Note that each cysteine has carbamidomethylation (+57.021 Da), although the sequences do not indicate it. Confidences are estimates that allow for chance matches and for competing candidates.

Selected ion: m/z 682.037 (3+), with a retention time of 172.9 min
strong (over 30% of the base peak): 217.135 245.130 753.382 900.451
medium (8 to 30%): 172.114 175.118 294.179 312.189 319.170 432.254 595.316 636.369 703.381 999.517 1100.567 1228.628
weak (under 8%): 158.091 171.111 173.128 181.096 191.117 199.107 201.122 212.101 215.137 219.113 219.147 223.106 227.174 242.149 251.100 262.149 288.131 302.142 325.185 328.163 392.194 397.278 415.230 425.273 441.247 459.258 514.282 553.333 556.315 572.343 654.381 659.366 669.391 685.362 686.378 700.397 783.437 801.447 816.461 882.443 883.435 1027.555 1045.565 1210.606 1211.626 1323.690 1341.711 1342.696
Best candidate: MLFPTLLQTVFASYLGSR
Probability: 0.99
Formula: C96H150N22O25S; Calculated mass: 2043.0863 Da; Bond coverage: 13 of 17; Protein's organism: Mus musculus; Precursor neutral mass: 2043.089 Da; Residues whose order the peaks leave open: M1-L2, P4-L6, A12-S13
Peak assignments:
y1-NH3	158.09
internal-LG	171.11
internal-TV-CO	173.13
y1	175.12
internal-PT-H2O	181.10
internal-FA-CO	191.12
internal-PT	199.11
internal-TV	201.12
internal-TL	215.14
a2	217.14
internal-FA	219.11
internal-SY-CO	223.11
internal-LL	227.17
internal-LQ	242.15
b2	245.13
internal-SY	251.10
y2	262.15
internal-PTL-H2O	294.18
y3-NH3	302.14
internal-PTL	312.19
y3	319.17
b3	392.19
y4-NH3	415.23
internal-PTLL	425.27
y4	432.25
internal-LFPT	459.26
internal-PTLLQ	553.33
y5	595.32
internal-PTLLQT	654.38
b6	703.38
y7	753.38
b7	816.46
y8-H2O	882.44
y8-NH3	883.44
y8	900.45
y9	999.52
b9-H2O	1027.56
b9	1045.57
y10	1100.57
y11-H2O	1210.61
y11	1228.63
y12-H2O	1323.69
y12	1341.71

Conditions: The biological material was derived from Mus musculus. Conditions of this sample: genotype: wild type. The digesting enzyme was trypsin. The mass spectrometer used was Q Exactive Plus, with HCD as the fragmentation method.